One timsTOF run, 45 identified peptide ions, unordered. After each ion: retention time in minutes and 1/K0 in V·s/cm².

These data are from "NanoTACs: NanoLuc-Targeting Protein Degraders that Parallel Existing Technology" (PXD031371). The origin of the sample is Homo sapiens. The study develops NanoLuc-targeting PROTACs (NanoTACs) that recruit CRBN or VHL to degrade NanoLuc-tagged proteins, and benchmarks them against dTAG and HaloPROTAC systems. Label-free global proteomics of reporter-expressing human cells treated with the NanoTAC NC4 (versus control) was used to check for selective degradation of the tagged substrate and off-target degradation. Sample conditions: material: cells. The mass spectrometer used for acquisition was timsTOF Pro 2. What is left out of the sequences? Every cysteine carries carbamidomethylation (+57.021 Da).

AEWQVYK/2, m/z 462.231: 51.0 min, 1/K0 0.780
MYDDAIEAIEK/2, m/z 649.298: 75.2 min, 1/K0 0.919
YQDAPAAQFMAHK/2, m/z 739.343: 52.2 min, 1/K0 1.017
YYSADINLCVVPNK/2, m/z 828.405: 82.4 min, 1/K0 1.060
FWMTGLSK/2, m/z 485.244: 74.6 min, 1/K0 0.794
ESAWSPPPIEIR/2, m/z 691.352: 84.4 min, 1/K0 0.939
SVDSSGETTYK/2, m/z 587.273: 15.1 min, 1/K0 0.842
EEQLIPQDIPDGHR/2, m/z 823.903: 64.9 min, 1/K0 1.020
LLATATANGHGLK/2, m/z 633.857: 40.7 min, 1/K0 0.974
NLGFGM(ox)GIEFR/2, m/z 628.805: 84.2 min, 1/K0 0.920
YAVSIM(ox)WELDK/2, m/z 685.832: 65.8 min, 1/K0 0.959
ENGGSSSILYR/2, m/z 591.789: 44.7 min, 1/K0 0.857
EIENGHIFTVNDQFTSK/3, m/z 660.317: 72.7 min, 1/K0 0.834
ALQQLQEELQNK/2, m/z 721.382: 66.0 min, 1/K0 0.977
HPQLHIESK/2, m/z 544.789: 13.4 min, 1/K0 0.832
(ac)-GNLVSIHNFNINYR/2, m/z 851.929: 74.0 min, 1/K0 1.041
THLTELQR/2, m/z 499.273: 33.9 min, 1/K0 0.827
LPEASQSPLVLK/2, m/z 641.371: 68.1 min, 1/K0 0.937
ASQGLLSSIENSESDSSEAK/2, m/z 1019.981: 74.3 min, 1/K0 1.167
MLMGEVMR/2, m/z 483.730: 62.4 min, 1/K0 0.825
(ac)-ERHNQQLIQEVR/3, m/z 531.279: 44.2 min, 1/K0 0.772
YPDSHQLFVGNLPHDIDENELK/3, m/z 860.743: 87.5 min, 1/K0 0.962
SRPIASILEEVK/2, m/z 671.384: 73.4 min, 1/K0 0.970
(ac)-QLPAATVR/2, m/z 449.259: 63.9 min, 1/K0 0.760
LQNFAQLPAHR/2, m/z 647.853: 52.1 min, 1/K0 0.935
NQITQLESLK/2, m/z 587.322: 66.0 min, 1/K0 0.878
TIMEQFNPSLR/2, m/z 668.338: 76.8 min, 1/K0 0.915
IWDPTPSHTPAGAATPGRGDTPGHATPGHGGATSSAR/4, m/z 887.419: 48.3 min, 1/K0 1.021
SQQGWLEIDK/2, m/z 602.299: 67.4 min, 1/K0 0.875
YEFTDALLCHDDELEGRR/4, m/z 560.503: 82.7 min, 1/K0 0.822
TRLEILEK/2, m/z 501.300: 45.7 min, 1/K0 0.824
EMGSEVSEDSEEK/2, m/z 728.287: 38.2 min, 1/K0 0.930
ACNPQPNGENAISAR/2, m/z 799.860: 40.4 min, 1/K0 0.987
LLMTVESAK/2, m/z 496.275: 52.9 min, 1/K0 0.793
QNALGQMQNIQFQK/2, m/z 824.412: 72.0 min, 1/K0 1.031
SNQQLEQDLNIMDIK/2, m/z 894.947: 91.9 min, 1/K0 1.085
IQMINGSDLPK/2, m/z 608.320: 66.7 min, 1/K0 0.900
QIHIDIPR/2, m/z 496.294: 57.1 min, 1/K0 0.876
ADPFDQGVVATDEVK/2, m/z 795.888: 74.0 min, 1/K0 1.009
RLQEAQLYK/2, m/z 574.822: 38.3 min, 1/K0 0.871
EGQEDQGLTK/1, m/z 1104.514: 13.3 min, 1/K0 1.477
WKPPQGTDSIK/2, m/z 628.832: 45.4 min, 1/K0 0.921
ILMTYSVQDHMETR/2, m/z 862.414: 64.8 min, 1/K0 1.118
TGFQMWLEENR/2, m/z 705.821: 87.4 min, 1/K0 0.940
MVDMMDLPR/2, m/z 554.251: 78.2 min, 1/K0 0.850